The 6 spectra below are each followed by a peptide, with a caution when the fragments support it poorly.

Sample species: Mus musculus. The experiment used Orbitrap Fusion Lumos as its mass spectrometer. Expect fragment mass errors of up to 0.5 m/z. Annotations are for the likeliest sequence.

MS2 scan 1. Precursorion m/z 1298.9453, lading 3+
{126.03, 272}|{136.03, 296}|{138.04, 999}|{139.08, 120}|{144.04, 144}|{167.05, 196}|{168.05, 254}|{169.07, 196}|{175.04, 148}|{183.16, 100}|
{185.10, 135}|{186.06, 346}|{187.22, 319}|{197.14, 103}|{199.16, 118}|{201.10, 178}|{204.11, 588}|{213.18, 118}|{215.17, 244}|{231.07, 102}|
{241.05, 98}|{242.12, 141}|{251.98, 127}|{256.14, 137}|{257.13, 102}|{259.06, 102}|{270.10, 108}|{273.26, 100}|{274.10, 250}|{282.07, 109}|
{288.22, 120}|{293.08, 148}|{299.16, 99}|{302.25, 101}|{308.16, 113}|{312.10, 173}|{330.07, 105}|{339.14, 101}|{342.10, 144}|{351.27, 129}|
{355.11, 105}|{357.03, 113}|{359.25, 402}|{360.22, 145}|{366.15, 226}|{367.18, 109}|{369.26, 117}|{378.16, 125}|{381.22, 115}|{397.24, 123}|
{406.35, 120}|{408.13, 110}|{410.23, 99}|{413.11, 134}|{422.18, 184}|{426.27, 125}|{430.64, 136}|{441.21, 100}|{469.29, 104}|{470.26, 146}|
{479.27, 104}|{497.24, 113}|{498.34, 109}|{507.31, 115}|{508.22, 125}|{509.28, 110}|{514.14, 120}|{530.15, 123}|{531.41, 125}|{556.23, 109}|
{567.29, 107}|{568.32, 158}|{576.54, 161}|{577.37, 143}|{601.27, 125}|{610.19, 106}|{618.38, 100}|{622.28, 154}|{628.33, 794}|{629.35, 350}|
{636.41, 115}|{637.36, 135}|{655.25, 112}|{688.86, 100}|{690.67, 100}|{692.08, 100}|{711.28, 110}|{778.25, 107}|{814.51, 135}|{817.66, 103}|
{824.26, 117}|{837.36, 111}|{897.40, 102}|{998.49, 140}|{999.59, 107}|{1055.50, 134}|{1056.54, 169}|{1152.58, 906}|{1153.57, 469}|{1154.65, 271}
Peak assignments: none
Matches: unidentified

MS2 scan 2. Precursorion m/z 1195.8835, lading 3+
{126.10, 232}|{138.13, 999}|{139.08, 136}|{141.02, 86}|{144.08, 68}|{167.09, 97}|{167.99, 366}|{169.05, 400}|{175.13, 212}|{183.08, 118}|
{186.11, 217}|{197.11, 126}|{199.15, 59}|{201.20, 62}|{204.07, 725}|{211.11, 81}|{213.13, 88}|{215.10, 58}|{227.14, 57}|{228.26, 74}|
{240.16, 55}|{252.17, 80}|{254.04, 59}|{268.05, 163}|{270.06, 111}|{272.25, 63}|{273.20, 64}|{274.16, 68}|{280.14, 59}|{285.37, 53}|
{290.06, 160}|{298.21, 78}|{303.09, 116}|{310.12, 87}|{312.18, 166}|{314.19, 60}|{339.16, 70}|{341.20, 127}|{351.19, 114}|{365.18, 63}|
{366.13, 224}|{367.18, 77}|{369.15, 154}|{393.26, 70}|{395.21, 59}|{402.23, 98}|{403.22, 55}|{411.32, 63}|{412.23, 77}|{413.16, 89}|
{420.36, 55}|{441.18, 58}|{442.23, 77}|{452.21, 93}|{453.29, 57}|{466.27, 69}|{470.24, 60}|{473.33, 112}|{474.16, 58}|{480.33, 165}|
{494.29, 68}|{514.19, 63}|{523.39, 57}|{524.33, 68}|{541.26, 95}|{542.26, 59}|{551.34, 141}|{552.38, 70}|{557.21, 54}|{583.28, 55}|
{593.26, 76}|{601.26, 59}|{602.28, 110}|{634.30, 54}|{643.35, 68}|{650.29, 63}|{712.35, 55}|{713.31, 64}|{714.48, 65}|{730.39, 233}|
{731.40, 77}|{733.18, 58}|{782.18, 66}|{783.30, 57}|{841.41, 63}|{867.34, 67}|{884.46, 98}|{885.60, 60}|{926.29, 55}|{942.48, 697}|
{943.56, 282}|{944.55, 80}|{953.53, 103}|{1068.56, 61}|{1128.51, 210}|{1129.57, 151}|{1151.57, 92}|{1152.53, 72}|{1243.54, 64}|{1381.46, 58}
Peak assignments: none
Matches: not identified

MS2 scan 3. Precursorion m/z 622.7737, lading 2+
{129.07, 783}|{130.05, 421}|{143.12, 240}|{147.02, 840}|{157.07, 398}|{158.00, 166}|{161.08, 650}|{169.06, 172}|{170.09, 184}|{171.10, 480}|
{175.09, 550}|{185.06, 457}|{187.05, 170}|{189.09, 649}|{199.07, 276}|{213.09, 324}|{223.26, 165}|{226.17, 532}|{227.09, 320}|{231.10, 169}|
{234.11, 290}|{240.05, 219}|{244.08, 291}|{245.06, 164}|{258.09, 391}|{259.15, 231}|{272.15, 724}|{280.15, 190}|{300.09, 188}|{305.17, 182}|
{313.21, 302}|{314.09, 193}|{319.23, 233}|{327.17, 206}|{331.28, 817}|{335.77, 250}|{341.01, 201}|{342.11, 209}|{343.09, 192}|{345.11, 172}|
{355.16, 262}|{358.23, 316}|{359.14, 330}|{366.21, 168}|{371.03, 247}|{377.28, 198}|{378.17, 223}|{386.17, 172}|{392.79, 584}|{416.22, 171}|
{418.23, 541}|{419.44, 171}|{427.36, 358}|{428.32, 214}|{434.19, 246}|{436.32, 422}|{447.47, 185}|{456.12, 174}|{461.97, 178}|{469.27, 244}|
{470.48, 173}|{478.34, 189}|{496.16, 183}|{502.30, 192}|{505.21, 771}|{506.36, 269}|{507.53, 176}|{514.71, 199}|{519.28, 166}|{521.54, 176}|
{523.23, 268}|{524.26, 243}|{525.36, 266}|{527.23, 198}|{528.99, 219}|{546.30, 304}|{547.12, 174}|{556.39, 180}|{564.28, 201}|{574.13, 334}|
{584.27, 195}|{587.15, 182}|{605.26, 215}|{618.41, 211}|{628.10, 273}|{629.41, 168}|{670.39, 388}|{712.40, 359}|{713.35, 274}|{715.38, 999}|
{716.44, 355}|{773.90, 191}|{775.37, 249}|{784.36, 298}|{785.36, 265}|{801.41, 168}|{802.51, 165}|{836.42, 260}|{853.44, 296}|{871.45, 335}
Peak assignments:
129.07: y1-H2O
147.02: y1
161.08: a2
171.10: b2-H2O
189.09: b2
234.11: y2
258.09: b3-H2O
331.28: y3
345.11: b4-H2O
358.23: y7^2+
418.23: y4
505.21: y5
506.36: y5 M+1
574.13: precursor-H3PO4^2+
618.41: y6
715.38: y7
716.44: y7 M+1
784.36: y8-H3PO4
871.45: y9-H3PO4
Matches:
1. TSSSS[Phospho]PLSSPSK | 0.80
2. TSSS[Phospho]SPLSSPSK | 0.15
Species: Mus musculus

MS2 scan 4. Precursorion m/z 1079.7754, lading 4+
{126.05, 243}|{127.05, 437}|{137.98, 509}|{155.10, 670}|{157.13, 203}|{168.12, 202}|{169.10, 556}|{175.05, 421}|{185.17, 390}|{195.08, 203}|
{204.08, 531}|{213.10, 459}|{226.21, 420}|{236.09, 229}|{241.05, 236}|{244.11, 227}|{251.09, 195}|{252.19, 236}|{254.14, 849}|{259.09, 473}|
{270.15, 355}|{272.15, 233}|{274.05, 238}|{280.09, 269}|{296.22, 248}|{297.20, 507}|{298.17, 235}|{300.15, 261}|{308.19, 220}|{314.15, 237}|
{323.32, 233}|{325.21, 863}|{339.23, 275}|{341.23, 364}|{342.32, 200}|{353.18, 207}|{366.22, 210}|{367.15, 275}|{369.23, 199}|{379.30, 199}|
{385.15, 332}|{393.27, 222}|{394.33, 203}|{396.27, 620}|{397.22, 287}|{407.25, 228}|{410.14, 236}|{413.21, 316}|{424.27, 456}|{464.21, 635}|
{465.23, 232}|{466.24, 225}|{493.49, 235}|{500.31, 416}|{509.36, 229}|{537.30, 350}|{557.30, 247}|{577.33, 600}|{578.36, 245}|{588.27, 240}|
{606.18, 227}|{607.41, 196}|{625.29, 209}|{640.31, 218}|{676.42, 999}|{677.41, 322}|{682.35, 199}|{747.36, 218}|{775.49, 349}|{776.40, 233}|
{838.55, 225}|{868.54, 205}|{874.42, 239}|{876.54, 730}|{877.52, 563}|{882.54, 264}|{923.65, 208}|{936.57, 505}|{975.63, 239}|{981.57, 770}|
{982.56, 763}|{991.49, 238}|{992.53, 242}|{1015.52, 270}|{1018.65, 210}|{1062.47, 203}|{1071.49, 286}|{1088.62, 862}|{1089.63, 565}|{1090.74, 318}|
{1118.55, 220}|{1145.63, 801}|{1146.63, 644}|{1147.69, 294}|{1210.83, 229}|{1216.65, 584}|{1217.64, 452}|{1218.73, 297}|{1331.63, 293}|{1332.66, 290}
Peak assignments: none
Matches: unknown

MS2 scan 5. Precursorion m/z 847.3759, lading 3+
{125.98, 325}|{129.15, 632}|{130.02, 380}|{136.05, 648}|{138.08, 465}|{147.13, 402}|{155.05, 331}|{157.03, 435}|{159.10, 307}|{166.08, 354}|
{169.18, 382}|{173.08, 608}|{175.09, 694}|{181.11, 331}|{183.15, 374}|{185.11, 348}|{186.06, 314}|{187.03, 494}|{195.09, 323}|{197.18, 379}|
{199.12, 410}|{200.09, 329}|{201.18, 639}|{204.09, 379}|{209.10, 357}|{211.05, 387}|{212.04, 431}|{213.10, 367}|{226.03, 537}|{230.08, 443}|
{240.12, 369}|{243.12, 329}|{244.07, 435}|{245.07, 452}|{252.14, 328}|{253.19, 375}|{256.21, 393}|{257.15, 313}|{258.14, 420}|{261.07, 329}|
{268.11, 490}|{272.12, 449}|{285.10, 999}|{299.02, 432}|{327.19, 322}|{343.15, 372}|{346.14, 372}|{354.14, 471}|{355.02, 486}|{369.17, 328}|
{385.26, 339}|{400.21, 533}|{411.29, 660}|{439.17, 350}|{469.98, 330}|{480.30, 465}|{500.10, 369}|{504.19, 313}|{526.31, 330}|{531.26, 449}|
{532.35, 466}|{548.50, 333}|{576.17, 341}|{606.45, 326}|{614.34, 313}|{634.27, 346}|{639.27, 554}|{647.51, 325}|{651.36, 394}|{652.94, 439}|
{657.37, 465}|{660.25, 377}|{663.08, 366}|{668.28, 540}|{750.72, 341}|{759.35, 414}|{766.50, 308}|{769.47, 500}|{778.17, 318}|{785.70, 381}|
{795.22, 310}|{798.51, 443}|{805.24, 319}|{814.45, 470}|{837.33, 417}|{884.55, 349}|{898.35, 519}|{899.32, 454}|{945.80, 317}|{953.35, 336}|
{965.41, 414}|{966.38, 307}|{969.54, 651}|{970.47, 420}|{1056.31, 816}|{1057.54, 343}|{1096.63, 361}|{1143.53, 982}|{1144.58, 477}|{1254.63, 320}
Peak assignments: none
Matches: no peptide assigned

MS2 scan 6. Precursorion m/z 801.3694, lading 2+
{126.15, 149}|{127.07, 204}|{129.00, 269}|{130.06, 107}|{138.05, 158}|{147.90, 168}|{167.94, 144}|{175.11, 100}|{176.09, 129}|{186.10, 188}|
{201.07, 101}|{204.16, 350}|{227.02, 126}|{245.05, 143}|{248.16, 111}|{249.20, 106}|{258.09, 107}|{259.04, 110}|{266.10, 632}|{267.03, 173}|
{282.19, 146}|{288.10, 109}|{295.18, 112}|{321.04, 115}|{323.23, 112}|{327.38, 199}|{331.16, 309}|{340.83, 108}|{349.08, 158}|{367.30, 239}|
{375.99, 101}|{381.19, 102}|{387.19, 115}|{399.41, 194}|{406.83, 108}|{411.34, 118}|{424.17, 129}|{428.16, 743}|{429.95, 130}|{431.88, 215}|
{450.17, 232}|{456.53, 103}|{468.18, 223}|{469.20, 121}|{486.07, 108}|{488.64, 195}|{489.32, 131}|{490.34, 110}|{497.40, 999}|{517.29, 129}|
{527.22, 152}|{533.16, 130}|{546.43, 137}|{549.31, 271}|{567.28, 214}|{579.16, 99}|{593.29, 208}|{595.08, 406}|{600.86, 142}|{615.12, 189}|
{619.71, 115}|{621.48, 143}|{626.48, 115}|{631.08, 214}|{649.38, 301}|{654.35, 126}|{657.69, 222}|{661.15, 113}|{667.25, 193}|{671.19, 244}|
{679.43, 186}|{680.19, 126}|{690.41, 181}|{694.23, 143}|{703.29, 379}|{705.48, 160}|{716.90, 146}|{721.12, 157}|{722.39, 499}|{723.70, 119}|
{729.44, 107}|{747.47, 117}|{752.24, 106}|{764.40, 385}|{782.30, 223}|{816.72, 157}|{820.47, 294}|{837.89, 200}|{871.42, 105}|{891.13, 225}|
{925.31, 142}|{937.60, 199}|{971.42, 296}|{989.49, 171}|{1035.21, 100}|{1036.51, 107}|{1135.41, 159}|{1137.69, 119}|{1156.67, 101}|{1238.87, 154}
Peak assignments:
129.00: b2
248.16: b3-H2O
266.10: b3
349.08: b4-H2O
450.17: b5-H2O
468.18: b5
549.31: b6-H2O
567.28: b6
595.08: y5
654.35: b7
722.39: y7-H3PO4
782.30: b8
820.47: y7
989.49: b10-H2O
1036.51: y10-H3PO4
Matches:
1. GAHTTVSQPQPSPS[Phospho]K | 0.55
2. GAHTTVSQPQPS[Phospho]PSK | 0.40
Species: Mus musculus